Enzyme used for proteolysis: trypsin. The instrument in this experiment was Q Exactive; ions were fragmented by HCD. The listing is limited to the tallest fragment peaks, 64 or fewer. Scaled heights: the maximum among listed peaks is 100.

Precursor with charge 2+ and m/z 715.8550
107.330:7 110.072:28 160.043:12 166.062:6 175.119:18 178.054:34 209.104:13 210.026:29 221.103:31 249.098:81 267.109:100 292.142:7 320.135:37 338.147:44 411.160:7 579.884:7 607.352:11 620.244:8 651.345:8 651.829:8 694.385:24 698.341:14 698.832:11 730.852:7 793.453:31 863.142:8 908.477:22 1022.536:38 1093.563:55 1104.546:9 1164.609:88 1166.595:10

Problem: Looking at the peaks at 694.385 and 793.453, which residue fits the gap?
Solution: The observed gap, 99.068, agrees with the residue mass of valine (V), 99.068.

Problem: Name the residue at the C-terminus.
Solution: Arginine, i.e. R.

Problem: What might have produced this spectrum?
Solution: EHAANDVSFATIR, probability 99%

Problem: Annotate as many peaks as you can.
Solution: imm(H) at 110.072 | y1 at 175.119 | int(HA) at 209.104 | b2-18 at 249.098 | b2 at 267.109 | b3-18 at 320.135 | b3 at 338.147 | y5 at 607.352 | b6-18 at 620.244 | y12^2+ at 651.345 | y6 at 694.385 | y7 at 793.453 | y8 at 908.477 | y9 at 1022.536 | y10 at 1093.563 | y11 at 1164.609

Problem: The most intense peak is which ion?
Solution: The signal at m/z 267.109 corresponds to b2, namely the first 2 residues (EH), charge 1+.

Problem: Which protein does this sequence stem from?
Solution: Signal transducer and activator of transcription 1-alpha/beta (STAT1, P42224), residues 44 to 56.